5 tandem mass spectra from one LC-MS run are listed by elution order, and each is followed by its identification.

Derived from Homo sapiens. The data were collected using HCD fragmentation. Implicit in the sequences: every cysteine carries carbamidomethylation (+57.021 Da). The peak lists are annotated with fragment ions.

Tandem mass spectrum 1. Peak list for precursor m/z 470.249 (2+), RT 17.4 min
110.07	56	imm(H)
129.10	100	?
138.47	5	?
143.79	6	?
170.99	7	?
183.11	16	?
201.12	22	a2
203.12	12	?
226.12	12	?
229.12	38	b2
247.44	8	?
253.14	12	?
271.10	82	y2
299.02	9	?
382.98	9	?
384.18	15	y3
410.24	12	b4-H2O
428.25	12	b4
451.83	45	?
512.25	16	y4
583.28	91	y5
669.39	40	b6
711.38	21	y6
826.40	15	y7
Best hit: LDKAQIHD
P(correct): 99%
Not ruled out: none close
Formula: C40H66N12O14; Monoisotopic mass: 938.4821 Da; Backbone bonds with an ion: 6 of 7; Precursor neutral mass: 938.483 Da

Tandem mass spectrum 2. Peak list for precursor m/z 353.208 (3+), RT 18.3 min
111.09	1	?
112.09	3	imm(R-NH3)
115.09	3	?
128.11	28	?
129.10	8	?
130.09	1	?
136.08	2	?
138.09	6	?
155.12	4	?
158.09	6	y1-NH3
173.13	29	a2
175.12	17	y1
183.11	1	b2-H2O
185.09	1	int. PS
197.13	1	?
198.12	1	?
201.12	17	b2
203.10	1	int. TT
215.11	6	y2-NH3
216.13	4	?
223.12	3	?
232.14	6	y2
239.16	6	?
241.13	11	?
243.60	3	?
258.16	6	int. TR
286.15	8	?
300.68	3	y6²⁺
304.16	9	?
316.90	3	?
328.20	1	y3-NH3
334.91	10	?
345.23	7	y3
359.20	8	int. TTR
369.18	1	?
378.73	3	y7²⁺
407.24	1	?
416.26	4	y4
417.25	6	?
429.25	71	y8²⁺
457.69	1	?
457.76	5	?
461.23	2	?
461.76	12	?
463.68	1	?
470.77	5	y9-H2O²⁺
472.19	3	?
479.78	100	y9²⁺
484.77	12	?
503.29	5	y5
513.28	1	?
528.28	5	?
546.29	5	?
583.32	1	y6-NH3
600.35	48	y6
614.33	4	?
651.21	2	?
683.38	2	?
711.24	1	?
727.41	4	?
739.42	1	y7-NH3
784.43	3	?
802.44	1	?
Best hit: VTTRPSAIGR
P(correct): 99%
Not ruled out: none close
Formula: C44H80N16O14; Monoisotopic mass: 1056.6040 Da; Backbone bonds with an ion: 9 of 9; Precursor neutral mass: 1056.602 Da

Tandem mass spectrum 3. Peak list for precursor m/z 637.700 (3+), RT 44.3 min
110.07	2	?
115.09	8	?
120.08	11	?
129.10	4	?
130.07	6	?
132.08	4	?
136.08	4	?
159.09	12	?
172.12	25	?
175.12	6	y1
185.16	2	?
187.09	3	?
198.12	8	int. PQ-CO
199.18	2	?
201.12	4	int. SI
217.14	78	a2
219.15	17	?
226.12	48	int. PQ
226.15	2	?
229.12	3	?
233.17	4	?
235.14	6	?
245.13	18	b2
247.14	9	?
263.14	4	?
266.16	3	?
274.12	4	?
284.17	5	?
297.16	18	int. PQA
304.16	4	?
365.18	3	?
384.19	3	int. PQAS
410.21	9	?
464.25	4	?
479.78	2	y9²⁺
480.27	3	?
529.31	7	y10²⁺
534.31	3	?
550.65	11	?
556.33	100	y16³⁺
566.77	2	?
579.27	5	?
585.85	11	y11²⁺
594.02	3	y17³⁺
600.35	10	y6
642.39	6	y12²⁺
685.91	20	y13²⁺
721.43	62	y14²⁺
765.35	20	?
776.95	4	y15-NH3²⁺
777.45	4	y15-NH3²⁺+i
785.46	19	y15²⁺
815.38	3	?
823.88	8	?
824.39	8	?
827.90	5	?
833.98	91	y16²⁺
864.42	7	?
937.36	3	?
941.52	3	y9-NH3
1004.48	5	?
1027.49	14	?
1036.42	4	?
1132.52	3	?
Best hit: MLPQASILVTTRPSAIGR
P(correct): 99%
Not ruled out: none close
Formula: C83H147N25O24S; Monoisotopic mass: 1910.0772 Da; Backbone bonds with an ion: 11 of 17; Precursor neutral mass: 1910.078 Da

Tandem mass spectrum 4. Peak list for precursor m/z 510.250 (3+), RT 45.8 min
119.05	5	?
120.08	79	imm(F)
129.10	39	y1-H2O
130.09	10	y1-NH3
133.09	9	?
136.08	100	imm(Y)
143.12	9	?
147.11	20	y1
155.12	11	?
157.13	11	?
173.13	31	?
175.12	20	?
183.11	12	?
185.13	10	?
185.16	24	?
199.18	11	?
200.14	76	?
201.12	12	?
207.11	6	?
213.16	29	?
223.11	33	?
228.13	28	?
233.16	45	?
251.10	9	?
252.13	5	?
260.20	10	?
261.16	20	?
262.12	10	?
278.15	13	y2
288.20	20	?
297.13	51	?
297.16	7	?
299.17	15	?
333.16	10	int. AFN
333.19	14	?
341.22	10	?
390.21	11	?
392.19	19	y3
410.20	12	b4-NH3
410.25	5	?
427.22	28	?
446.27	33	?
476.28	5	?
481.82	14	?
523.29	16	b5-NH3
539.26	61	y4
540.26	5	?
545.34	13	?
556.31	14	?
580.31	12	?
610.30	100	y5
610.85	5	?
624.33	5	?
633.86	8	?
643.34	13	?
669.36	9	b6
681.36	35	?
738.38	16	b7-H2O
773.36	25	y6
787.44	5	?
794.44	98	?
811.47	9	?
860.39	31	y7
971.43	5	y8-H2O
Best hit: (+42.01)-AKNALESYAFNMK
P(correct): 90%
Not ruled out: none close
Formula: C68H105N17O21S; Monoisotopic mass: 1527.7392 Da; Backbone bonds with an ion: 7 of 12; Precursor neutral mass: 1527.728 Da

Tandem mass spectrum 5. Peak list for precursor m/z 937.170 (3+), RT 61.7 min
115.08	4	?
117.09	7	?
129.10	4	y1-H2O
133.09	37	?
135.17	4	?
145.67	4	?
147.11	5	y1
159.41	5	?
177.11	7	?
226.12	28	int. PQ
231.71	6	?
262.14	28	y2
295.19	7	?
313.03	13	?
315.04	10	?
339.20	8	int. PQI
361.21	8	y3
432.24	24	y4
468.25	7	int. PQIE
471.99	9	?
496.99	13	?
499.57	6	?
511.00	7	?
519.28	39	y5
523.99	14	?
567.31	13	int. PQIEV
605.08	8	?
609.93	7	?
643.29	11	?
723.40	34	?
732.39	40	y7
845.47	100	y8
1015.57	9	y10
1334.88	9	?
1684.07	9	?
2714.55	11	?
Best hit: (+42.01)-PRGVPQIEVTFDIDANGILNVSAVDK
P(correct): 90%
Not ruled out: none close
Formula: C124H201N33O41; Monoisotopic mass: 2808.4658 Da; Backbone bonds with an ion: 8 of 25; Precursor neutral mass: 2808.488 Da